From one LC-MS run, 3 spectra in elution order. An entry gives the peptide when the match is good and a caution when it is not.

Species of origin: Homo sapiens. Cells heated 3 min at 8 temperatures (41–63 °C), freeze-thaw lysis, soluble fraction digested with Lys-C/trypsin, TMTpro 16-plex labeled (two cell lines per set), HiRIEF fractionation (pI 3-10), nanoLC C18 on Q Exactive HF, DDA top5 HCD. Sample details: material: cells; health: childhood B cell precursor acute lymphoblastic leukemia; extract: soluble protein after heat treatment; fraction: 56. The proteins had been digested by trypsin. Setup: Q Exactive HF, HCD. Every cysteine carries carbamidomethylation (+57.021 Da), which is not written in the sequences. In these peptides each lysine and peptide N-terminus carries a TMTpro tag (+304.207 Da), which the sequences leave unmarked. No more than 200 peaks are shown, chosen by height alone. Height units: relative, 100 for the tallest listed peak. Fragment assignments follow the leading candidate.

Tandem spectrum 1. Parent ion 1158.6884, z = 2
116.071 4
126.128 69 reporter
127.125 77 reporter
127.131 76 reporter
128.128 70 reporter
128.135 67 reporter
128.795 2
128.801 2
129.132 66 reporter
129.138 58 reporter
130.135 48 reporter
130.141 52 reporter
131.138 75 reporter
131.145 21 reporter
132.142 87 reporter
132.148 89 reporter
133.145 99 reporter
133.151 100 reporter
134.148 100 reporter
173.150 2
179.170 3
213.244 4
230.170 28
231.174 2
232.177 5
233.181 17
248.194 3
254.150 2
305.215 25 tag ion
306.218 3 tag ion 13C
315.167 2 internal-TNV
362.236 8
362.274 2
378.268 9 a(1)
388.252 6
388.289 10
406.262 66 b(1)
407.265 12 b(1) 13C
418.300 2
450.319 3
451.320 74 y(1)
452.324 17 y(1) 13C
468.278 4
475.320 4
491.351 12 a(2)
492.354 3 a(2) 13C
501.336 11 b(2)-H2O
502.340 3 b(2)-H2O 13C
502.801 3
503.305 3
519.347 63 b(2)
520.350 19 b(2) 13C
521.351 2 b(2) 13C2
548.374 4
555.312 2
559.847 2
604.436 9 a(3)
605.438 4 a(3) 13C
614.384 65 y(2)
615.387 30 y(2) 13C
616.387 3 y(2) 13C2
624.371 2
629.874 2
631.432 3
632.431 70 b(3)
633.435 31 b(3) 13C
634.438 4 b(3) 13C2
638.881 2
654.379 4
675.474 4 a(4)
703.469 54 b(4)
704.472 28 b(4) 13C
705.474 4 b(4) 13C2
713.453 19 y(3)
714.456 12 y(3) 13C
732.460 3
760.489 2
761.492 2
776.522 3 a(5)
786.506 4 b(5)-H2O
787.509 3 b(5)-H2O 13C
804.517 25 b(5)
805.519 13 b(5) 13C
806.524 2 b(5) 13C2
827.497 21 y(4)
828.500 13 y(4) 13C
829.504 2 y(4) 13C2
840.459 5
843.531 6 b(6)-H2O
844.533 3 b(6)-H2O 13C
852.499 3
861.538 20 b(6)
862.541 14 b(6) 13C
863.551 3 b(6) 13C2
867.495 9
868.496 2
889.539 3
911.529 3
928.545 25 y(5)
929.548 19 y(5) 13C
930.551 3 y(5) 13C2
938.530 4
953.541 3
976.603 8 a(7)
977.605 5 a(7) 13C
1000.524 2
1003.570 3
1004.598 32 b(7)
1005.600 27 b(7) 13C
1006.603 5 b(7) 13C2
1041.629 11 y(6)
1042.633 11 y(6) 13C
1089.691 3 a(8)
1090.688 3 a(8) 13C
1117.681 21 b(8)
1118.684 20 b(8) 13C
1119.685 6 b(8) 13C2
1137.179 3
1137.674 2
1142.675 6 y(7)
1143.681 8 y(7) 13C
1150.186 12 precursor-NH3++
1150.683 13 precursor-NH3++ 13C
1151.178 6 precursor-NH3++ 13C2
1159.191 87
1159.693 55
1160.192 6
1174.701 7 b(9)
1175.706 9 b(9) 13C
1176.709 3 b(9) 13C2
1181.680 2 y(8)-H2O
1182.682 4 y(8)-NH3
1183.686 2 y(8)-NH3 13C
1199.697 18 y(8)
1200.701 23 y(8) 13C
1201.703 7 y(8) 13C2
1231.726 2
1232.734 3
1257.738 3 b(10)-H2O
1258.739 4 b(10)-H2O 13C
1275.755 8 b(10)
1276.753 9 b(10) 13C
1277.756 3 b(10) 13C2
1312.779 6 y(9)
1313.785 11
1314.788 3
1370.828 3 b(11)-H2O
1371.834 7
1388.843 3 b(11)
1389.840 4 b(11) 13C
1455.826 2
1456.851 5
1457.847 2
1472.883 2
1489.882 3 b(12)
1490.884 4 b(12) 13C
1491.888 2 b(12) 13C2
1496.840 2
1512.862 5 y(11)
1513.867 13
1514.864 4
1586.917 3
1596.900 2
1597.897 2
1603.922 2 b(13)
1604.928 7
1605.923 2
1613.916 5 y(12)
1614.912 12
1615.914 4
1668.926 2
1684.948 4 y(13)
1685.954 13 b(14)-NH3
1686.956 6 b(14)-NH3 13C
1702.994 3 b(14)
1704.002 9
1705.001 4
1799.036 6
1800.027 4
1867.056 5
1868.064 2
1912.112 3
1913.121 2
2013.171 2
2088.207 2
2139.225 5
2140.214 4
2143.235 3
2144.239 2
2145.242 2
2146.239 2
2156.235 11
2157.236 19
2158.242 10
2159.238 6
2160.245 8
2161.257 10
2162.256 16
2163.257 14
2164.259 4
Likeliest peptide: TILATGE[Methyl]LGTLTNVYK - 90%
Mods: methylation on E7
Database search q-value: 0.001
Protein match: Deoxyribose-phosphate aldolase (DERA, Q9Y315)
Measured neutral mass: 2315.362 Da
Residues whose order the peaks leave open: none

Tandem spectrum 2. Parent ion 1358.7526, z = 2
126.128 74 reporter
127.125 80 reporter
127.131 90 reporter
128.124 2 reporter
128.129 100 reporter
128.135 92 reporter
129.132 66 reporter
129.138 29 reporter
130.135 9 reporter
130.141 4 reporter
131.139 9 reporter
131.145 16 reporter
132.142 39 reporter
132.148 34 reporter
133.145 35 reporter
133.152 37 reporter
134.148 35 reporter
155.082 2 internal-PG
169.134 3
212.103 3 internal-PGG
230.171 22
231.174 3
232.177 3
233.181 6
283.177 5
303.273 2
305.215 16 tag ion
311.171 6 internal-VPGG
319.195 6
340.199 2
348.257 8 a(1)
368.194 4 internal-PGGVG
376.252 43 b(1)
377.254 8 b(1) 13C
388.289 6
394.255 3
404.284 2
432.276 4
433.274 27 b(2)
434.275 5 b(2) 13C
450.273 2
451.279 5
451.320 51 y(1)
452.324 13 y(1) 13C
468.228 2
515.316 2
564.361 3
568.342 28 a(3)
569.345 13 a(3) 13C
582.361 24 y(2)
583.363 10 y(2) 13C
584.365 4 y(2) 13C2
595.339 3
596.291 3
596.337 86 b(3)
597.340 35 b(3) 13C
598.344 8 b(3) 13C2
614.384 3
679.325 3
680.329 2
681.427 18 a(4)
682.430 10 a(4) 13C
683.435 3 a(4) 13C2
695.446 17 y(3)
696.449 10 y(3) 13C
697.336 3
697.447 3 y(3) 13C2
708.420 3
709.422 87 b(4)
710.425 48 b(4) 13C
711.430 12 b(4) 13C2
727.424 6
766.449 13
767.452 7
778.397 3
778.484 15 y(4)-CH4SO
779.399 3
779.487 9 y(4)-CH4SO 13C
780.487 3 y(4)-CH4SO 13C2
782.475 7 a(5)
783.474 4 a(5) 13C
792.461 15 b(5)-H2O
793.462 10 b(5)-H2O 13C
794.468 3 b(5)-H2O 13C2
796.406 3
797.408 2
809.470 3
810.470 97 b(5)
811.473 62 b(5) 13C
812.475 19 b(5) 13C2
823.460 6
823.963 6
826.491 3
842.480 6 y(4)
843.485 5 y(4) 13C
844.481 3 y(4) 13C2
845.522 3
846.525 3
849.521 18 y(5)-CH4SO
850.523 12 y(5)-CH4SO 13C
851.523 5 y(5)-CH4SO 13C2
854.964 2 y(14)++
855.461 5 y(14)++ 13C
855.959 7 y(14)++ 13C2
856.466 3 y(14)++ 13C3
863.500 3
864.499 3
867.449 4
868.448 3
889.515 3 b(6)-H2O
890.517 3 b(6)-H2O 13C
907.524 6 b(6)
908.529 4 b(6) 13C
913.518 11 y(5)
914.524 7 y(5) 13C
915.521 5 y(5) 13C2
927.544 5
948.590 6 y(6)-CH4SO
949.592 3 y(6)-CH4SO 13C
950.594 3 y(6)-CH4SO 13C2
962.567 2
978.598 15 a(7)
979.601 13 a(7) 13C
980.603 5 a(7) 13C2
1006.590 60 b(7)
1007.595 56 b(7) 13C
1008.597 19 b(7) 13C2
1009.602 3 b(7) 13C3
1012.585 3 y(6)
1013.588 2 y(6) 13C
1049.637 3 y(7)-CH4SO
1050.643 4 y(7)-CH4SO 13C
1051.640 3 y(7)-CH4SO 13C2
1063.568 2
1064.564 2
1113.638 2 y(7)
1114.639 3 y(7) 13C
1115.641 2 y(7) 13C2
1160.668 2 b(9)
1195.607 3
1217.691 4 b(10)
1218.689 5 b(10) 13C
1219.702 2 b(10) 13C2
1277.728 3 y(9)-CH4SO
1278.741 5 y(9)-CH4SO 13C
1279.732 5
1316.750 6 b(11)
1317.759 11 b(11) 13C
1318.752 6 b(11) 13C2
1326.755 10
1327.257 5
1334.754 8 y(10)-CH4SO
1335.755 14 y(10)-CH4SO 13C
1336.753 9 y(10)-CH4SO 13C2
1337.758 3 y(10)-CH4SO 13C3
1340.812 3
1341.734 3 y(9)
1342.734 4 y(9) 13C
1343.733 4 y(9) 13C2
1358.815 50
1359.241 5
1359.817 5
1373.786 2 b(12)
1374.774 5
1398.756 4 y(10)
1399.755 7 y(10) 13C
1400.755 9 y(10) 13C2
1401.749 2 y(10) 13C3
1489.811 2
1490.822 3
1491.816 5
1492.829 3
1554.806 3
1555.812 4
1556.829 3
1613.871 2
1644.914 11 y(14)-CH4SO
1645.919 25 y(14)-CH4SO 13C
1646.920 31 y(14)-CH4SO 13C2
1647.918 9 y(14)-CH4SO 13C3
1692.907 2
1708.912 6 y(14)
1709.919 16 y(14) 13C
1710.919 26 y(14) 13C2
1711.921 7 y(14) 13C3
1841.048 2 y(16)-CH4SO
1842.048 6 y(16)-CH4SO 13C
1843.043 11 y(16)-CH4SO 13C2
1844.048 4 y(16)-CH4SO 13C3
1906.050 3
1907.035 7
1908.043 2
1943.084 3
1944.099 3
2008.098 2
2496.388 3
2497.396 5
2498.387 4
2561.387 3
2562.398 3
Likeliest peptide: AGYITPVPGGVGPMTVAM[Oxidation]LMK with an M+2 precursor - 99%
Mods: oxidation on M18
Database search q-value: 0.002
Protein match: Bifunctional methylenetetrahydrofolate dehydrogenase/cyclohydrolase, mitochondrial (MTHFD2, P13995)
Measured neutral mass: 2715.491 Da (M+2 peak)
Residues whose order the peaks leave open: P8-G9, P13-M14

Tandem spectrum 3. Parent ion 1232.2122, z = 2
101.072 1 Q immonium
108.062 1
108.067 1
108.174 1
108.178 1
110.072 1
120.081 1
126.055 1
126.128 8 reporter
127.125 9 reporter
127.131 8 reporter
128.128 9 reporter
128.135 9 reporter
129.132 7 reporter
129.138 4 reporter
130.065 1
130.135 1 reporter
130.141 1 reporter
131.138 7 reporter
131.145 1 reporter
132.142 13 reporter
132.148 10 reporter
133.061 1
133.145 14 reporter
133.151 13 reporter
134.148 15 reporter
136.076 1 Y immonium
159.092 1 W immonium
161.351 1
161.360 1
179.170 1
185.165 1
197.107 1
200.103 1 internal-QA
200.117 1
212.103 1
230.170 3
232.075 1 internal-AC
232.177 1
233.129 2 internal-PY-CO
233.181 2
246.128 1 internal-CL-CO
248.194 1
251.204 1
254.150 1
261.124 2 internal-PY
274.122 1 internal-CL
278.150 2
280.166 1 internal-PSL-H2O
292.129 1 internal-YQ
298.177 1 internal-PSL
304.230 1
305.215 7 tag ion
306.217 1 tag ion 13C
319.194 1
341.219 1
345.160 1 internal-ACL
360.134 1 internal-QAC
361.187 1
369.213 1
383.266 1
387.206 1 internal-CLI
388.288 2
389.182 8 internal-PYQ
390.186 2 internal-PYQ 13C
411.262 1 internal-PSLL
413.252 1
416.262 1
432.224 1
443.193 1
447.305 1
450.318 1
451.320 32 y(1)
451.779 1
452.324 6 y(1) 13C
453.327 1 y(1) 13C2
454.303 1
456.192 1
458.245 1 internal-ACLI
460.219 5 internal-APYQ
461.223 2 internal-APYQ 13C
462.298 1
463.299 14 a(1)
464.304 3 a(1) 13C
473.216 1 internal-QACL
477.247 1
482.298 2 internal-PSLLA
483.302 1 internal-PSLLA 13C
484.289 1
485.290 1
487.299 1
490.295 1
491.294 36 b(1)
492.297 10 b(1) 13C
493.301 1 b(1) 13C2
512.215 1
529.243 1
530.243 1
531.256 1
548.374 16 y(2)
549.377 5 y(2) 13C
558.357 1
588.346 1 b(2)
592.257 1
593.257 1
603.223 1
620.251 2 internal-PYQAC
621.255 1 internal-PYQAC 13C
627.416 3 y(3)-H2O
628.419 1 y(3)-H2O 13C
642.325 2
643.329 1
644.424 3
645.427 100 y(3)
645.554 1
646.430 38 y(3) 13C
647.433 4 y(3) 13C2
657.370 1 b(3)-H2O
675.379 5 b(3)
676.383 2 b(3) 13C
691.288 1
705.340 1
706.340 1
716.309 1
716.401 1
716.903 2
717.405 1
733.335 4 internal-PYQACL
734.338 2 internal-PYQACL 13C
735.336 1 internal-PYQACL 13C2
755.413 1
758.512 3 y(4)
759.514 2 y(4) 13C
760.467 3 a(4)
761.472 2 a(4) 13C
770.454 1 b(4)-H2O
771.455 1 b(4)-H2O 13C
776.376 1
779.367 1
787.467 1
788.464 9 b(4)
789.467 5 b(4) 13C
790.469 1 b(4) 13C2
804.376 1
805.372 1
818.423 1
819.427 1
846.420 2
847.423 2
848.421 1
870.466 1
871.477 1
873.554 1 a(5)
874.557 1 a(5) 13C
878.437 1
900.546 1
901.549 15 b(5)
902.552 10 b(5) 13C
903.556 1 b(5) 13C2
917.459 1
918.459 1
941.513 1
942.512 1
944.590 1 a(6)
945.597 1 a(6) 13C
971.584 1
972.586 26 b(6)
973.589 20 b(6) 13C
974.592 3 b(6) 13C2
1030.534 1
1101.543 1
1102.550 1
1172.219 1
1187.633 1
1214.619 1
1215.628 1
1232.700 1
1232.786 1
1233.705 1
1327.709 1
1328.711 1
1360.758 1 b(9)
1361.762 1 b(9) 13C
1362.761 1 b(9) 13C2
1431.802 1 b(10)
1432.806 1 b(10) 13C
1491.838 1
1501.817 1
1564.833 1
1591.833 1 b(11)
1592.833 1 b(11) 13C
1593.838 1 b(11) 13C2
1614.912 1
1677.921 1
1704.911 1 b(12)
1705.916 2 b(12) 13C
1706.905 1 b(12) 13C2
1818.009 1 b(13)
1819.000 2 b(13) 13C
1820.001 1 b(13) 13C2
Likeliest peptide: WPSLLAPYQACLIPPK with an M+1 precursor - 55% / WPSLLAPYQ[Deamidated]ACLIPPK - 45%
The extra dalton could be deamidation or an isotope peak.
Protein match: Probable proline--tRNA ligase, mitochondrial (PARS2, Q7L3T8)
Measured neutral mass: 2462.410 Da (M+1 peak)